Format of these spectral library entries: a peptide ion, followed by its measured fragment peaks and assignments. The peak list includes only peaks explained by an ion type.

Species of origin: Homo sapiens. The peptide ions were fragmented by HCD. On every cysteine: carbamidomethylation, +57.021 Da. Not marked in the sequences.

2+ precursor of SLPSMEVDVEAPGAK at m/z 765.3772
104.0531, 14 immonium M | 129.1022, 28 y1-H2O | 130.0863, 14 y1-NH3 |
147.1127, 22 y1 | 155.0815, 13 internal-PG | 157.0971, 28 internal-PS-CO |
167.0813, 18 internal-PS-H2O | 173.1283, 65 a2 | 185.0920, 58 internal-PS |
201.1231, 22 b2 | 226.1181, 13 internal-APG | 298.1218, 22 internal-PSM-H2O |
298.1749, 12 b3 | 316.1322, 15 internal-PSM | 372.2236, 100 y4 |
443.2609, 35 y5 | 445.1746, 46 internal-PSME | 544.2424, 14 internal-PSMEV |
572.3028, 22 y6 | 659.2683, 17 internal-PSMEVD | 665.3208, 74 y13++ |
671.3722, 25 y7 | 786.3984, 65 y8 | 885.4681, 50 y9 |
1014.5083, 46 y10 | 1145.5497, 43 y11 | 1232.5824, 44 y12 |
1329.6343, 21 y13
P(correct): 0.99

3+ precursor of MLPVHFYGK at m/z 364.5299
104.0536, 46 immonium M | 110.0722, 44 immonium H | 120.0813, 36 immonium F |
129.1028, 28 y1-H2O | 130.0870, 21 y1-NH3 | 136.0763, 19 immonium Y |
147.1133, 16 y1 | 169.1341, 57 internal-PV-CO | 186.1249, 8 y2-H2O |
197.1299, 18 internal-PV | 204.1352, 27 y2 | 211.1450, 5 internal-LP |
217.1379, 100 a2 | 237.1363, 7 internal-VH | 245.1312, 6 b2 |
257.1397, 6 internal-HF-CO | 285.1363, 22 internal-HF | 326.1663, 21 y5++ |
334.1891, 7 internal-PVH | 367.1995, 26 y3 | 375.7017, 7 y6++ |
424.2290, 53 y7++ | 514.2658, 20 y4 | 651.3285, 53 y5 |
750.3900, 9 y6
P(correct): 0.99

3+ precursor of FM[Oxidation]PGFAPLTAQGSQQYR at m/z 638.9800
120.0816, 29 immonium F | 136.0762, 18 immonium Y | 175.1196, 22 y1 |
187.1451, 42 internal-LT-CO | 215.1394, 35 internal-LT | 295.1132, 22 b2 |
302.1510, 27 internal-PGF | 338.1836, 8 y2 | 373.1899, 27 internal-PGFA |
424.7051, 13 y7-H2O++ | 603.2985, 26 b6-CH4SO | 667.2878, 49 b6 |
681.3321, 23 y5 | 738.3559, 100 y6 | 849.3878, 18 y7-NH3 |
866.4147, 52 y7 | 877.4274, 7 b8 | 937.4540, 31 y8 |
1038.4979, 19 y9
P(correct): 0.99